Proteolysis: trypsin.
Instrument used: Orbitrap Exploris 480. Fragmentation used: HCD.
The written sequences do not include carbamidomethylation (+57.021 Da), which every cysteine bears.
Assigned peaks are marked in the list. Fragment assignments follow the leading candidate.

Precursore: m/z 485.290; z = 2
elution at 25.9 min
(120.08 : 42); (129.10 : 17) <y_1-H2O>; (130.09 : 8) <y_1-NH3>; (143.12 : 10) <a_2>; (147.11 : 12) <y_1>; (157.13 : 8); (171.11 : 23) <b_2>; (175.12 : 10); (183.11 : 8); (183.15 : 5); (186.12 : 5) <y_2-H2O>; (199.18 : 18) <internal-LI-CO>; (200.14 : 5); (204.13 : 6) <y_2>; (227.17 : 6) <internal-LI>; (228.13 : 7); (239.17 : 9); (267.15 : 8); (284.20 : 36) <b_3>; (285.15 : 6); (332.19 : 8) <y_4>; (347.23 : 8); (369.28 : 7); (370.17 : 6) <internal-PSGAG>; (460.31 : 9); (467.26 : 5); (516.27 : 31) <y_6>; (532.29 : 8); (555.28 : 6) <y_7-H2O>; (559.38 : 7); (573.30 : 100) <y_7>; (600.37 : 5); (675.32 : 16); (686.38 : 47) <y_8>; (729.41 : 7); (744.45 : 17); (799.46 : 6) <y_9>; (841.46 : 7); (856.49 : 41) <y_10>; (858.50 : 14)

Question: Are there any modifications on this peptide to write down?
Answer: Negative.

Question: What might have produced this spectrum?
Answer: {"IGLIGPSGAGK": "99%"}